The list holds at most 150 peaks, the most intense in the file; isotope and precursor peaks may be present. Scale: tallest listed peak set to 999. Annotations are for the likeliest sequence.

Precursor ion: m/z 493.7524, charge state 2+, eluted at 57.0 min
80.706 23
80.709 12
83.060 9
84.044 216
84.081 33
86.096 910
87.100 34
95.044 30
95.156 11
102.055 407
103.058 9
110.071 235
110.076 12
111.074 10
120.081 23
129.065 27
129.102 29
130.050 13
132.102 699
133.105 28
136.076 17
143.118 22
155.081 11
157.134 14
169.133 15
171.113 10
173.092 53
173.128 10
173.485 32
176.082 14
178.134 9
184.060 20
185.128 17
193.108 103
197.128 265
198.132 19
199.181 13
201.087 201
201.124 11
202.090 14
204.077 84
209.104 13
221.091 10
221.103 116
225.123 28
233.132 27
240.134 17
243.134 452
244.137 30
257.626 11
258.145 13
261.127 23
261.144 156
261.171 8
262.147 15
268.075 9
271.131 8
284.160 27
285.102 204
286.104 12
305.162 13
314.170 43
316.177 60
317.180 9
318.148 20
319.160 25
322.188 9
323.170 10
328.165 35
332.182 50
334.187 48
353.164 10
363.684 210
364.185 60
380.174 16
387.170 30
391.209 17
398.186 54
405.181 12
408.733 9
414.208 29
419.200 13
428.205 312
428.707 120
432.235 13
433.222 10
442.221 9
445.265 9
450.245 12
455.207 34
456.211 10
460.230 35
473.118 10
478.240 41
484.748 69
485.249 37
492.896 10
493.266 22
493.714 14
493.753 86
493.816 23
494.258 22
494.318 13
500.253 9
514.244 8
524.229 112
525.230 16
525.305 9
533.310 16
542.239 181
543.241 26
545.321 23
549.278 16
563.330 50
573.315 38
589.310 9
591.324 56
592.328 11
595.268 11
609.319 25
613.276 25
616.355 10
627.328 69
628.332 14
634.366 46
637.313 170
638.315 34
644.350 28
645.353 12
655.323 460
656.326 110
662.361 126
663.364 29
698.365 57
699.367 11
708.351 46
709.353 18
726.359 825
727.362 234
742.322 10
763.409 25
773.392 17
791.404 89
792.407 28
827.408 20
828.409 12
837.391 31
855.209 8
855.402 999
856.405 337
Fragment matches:
84.044	E-H2O immonium
86.096	L/I immonium
87.100	L/I immonium M+1
102.055	E immonium
103.058	E immonium M+1
110.071	H immonium
111.074	H immonium M+1
132.102	y(1)
133.105	y(1) M+1
143.118	internal IG-CO
157.134	internal LA-CO
171.113	internal IG
173.092	internal AE-CO
173.128	internal SL-CO
185.128	internal LA
201.087	internal AE
201.124	internal SL
202.090	internal AE M+1
221.103	b(2)-CH4SO
233.132	internal M[Oxidation]I-CO
240.134	internal IGS-H2O
243.134	y(2)-H2O
244.137	y(2)-H2O M+1
258.145	internal IGS
261.127	internal M[Oxidation]I
261.144	y(2)
262.147	y(2) M+1
285.102	b(2)
286.104	b(2) M+1
314.170	y(3)-H2O
318.148	internal M[Oxidation]IG
319.160	b(6)-H2O^2
328.165	b(6)^2
332.182	y(3)
334.187	b(3)-CH4SO
363.684	b(7)^2
364.185	b(7)^2 M+1
380.174	b(3)-H2O
391.209	b(4)-CH4SO
398.186	b(3)
405.181	internal M[Oxidation]IGS
419.200	b(8)-H2O^2
428.205	b(8)^2
428.707	b(8)^2 M+1
445.265	y(4)
455.207	b(4)
456.211	b(4) M+1
478.240	b(5)-CH4SO
484.748	precursor-H2O^2
485.249	precursor-H2O^2 M+1
493.753	precursor^2
494.258	precursor^2 M+1
514.244	a(5)
524.229	b(5)-H2O
525.230	b(5)-H2O M+1
542.239	b(5)
543.241	b(5) M+1
591.324	b(6)-CH4SO
592.328	b(6)-CH4SO M+1
627.328	a(6)
628.332	a(6) M+1
637.313	b(6)-H2O
638.315	b(6)-H2O M+1
655.323	b(6)
656.326	b(6) M+1
662.361	b(7)-CH4SO
663.364	b(7)-CH4SO M+1
698.365	a(7)
699.367	a(7) M+1
708.351	b(7)-H2O
709.353	b(7)-H2O M+1
726.359	b(7)
727.362	b(7) M+1
791.404	b(8)-CH4SO
792.407	b(8)-CH4SO M+1
827.408	a(8)
828.409	a(8) M+1
837.391	b(8)-H2O
855.402	b(8)
856.405	b(8) M+1
Proposed peptide: HM[Oxidation]IGSLAEI
Confidence in the match: 0.99
PTMs: oxidation on M2
Explained intensity: 85%
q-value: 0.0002
Protein: Importin-7 (IPO7, O95373)
Protein's organism: Homo sapiens
Neutral mass: 985.490 Da
Residues whose order the peaks leave open: H1-M2

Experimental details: Sample source (organism): Homo sapiens. No protease digestion was performed before the peptides were measured. Acquired on Orbitrap Fusion with HCD.